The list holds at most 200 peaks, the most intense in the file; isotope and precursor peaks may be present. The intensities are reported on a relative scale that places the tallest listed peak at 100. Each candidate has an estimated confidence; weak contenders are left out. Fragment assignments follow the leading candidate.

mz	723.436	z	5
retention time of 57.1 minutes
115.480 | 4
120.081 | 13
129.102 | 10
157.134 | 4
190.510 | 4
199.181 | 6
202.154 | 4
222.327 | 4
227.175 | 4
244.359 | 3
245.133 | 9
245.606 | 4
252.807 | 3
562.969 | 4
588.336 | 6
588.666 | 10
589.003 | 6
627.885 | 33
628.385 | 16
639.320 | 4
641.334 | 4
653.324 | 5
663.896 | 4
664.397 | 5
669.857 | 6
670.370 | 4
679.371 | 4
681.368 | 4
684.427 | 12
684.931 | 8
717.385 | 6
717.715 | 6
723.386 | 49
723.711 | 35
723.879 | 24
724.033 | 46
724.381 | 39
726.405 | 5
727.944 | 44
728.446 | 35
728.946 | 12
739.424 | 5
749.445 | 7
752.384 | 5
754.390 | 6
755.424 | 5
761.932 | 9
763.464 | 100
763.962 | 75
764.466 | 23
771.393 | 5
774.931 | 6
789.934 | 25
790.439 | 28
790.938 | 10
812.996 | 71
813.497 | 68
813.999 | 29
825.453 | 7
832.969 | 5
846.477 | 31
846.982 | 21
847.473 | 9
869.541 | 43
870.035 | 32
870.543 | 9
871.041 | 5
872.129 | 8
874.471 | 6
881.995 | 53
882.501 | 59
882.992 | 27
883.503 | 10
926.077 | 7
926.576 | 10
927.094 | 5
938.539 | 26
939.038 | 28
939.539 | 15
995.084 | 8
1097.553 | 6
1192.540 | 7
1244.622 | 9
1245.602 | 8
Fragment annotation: 627.885 y12^2; 684.427 y13^2; 727.944 y14^2; 763.464 y15^2; 812.996 y16^2; 869.541 y17^2; 926.077 y18^2; 789.934 b14^2; 846.477 b15^2; 881.995 b16^2; 588.336 b16^3; 938.539 b17^2; 995.084 b18^2; 749.445 b21^3; 129.102 y1-H2O; 717.385 b12-NH3^2; 199.181 internal-LL-CO; 227.175 internal-LL; 120.081 imm. F; 588.666 b16^3 isotope; 589.003 b16^3 2nd isotope; 628.385 y12^2 isotope; 684.931 y13^2 isotope; 728.446 y14^2 isotope; 728.946 y14^2 2nd isotope; 763.962 y15^2 isotope; 764.466 y15^2 2nd isotope; 790.439 b14^2 isotope; 790.938 b14^2 2nd isotope; 813.497 y16^2 isotope; 813.999 y16^2 2nd isotope; 846.982 b15^2 isotope; 870.035 y17^2 isotope; 870.543 y17^2 2nd isotope; 871.041 y17^2 3rd isotope; 882.501 b16^2 isotope; 926.576 y18^2 isotope; 939.038 b17^2 isotope; 939.539 b17^2 2nd isotope
Match: TLFDKYNRSLVIAGLALLVASIGVVVLSRRPSGK
Conf.: very likely, 90%
Next best: -
Modifications: none
Molecular formula: C165H282N46O44
Share of listed intensity explained: 70%
Bond coverage: 9 of 33
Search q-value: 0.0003
Organism: Akkermansia muciniphila
Precursor neutral mass: 3612.144 Da
Residues the ladder does not order: T1-G14, G23-K34

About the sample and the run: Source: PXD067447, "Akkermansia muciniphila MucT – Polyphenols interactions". Organism(s): Akkermansia muciniphila ATCC BAA-835. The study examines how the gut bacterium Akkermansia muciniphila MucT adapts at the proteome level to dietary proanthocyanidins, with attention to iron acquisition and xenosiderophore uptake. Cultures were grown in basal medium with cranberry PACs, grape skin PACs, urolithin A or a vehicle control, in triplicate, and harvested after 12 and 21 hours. Experimental condition: strain: MucT (ATCC BAA-835); material: cells; medium: basal medium; treatment: vehicle control; time: 21 h. Digestion: trypsin. Mass spectrometer: Orbitrap Exploris 480. Fragmentation method: HCD.